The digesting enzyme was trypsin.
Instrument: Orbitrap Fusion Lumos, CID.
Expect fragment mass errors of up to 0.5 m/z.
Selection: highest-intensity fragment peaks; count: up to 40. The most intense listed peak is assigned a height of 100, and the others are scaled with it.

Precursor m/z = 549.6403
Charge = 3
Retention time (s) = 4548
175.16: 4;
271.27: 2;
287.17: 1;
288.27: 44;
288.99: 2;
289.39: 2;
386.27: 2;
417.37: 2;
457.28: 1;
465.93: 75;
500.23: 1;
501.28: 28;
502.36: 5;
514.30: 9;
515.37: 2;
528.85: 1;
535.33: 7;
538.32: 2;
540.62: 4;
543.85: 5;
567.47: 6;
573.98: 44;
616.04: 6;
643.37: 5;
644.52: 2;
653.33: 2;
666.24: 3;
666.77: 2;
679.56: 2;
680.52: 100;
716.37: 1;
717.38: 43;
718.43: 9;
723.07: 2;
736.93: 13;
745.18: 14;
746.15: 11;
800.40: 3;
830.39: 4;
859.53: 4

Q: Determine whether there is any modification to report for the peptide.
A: Yes, the following: a TMT 6/10/11-plex tag on the N-terminus.

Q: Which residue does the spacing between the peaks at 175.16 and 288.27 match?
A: Taking the difference yields 113.11, in agreement with leucine or isoleucine (L/I), residue mass 113.08.

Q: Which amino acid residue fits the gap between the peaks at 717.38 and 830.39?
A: The step is 113.01; leucine or isoleucine (L/I) has residue mass 113.08 and matches it.

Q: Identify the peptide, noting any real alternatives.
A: (tmt)-GVDTDLFRPELR (confidence 0.99)

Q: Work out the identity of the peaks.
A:
| m/z | ion |
|---|---|
| 680.52 | b10++ |
| 465.93 | y7++ |
| 288.27 | y2 |
| 573.98 | y9++ |
| 717.38 | b5 |
| 501.28 | b3 |
| 736.93 | b11++ |
| 514.30 | y4 |
| 718.43 | b5 iso1 |
| 616.04 | b9++ |
| 567.47 | b8++ |
| 543.85 | parent-H2O+++ |
| 502.36 | b3 iso1 |
| 830.39 | b6 |
| 175.16 | y1 |
| 653.33 | y5-NH3 |
| 386.27 | b2 |
| 515.37 | y4 iso1 |
| 287.17 | b1 |

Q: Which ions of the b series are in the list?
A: b1, b2, b3, b5, b6, b8, b9, b10 and b11.